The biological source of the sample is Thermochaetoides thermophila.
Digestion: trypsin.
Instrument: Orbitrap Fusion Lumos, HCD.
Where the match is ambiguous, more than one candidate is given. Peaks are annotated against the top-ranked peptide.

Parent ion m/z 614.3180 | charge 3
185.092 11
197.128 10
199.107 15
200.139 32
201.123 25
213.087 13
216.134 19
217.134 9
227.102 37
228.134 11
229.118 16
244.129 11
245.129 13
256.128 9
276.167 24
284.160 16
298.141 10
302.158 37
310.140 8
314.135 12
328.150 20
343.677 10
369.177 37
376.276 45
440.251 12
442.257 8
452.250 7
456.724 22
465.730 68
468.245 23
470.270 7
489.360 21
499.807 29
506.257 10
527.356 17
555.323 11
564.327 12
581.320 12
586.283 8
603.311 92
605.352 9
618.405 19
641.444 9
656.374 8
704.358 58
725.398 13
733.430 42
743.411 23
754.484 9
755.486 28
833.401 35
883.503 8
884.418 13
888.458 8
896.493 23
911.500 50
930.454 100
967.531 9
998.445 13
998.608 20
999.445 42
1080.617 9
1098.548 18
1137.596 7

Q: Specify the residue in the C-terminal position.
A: Arginine, R.

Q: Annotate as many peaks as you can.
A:
- y2, 276.167
- y4, 506.257
- y5, 603.311
- y5++, 302.158
- y6, 704.358
- y7, 833.401
- y8, 930.454
- y8++, 465.730
- y10, 1098.548
- b2, 216.134
- b6, 656.374
- b7, 743.411
- b9, 911.500
- b11, 1137.596
- y5-NH3, 586.283
- y6-H2O++, 343.677
- y8-H2O++, 456.724
- b2-NH3, 199.107
- b7-H2O, 725.398
- a9, 883.503
- internal-SP, 185.092
- internal-PV, 197.128
- internal-PF-CO, 217.134
- internal-PE, 227.102
- internal-PF, 245.129
- internal-SPA, 256.128
- internal-PVS, 284.160
- internal-APE, 298.141
- internal-PET-H2O, 310.140
- internal-PET, 328.150
- internal-PVSPA, 452.250

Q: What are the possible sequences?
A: SKPFPVSPAPETPTETR [0.99]